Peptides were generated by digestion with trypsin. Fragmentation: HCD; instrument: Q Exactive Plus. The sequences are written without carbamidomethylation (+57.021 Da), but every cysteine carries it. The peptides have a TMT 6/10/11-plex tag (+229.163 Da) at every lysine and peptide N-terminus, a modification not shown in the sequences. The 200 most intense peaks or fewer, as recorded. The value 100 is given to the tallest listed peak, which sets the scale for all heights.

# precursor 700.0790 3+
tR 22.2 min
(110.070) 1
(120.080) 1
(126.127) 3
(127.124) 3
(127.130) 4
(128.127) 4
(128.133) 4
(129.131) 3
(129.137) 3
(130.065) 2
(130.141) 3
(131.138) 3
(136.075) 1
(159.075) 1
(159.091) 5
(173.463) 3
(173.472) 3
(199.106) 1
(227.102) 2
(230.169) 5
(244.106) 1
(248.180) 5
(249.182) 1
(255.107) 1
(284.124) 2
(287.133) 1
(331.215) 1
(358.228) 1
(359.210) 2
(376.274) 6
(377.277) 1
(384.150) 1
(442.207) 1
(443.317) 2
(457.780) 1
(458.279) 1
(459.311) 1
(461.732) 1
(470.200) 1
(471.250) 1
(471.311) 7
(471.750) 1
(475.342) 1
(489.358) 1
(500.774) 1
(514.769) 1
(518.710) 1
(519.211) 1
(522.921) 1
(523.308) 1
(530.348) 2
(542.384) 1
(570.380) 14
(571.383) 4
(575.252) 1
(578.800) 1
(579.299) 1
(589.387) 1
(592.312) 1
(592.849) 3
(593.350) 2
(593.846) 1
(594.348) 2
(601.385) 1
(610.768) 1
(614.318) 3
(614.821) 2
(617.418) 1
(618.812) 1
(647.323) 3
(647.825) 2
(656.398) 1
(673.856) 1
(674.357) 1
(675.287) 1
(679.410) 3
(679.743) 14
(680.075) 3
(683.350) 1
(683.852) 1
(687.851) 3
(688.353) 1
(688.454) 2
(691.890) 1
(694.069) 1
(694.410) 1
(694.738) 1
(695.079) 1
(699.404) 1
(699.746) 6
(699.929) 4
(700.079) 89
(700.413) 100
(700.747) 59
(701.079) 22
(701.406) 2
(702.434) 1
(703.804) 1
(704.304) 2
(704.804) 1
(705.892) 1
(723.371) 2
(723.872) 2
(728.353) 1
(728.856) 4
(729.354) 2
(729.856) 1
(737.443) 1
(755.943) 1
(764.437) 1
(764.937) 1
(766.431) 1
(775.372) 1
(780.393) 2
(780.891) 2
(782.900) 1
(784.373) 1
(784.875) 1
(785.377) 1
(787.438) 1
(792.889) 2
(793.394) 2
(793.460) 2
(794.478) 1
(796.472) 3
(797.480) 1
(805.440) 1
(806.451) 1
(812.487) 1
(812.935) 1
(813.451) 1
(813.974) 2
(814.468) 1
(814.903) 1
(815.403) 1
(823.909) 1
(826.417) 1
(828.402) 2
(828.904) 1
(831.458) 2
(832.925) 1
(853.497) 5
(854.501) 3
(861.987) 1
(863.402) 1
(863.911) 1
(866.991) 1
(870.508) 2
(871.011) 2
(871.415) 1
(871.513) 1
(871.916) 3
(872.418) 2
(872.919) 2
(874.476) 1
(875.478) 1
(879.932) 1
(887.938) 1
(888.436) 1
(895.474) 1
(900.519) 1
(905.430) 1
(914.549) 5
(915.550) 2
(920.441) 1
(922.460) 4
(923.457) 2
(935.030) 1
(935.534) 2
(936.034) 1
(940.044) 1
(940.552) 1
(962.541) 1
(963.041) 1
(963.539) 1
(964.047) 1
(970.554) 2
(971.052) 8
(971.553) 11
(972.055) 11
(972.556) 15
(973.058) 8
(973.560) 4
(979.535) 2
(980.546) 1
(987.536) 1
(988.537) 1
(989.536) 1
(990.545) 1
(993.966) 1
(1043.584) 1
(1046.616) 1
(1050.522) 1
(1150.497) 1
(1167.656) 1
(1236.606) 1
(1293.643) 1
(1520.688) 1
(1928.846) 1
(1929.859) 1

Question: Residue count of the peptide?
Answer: It contains 15 residues.

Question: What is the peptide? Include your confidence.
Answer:
- ELVESLAGRPEAQLK (0.99)

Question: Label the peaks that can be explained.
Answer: 126.127 reporter ion; 127.124 reporter ion; 127.130 reporter ion; 128.127 reporter ion; 128.133 reporter ion; 129.131 reporter ion; 129.137 reporter ion; 130.141 reporter ion; 131.138 reporter ion; 230.169 tag ion; 331.215 a1; 359.210 b1; 376.274 y1; 377.277 y1 iso1; 457.780 y6++; 458.279 y6++ iso1; 489.358 y2; 592.849 b9++; 593.350 b9++ iso1; 593.846 b9++ iso2; 617.418 y3; 656.398 y10++; 688.454 y4; 694.069 precursor-H2O+++; 694.410 precursor-H2O+++ iso1; 694.738 precursor-H2O+++ iso2; 695.079 precursor-H2O+++ iso3; 700.079 precursor+++; 700.413 precursor+++ iso1; 700.747 precursor+++ iso2; 701.079 precursor+++ iso3; 705.892 b11++; 764.437 y12++; 764.937 y12++ iso1; 787.438 b5; 805.440 b13++; 813.974 y13++; 814.468 y13++ iso1; 861.987 b14++; 870.508 y14++; 871.011 y14++ iso1; 871.513 y14++ iso2; 900.519 b6; 914.549 y6; 915.550 y6 iso1; 971.553 b7; 1167.656 b9-NH3

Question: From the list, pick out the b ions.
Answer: b1, b5, b6, b7, b9, b11, b13 and b14.

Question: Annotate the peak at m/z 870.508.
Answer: That peak, m/z 870.508, is y14++: the last 14 residues (LVESLAGRPEAQLK), charge 2+.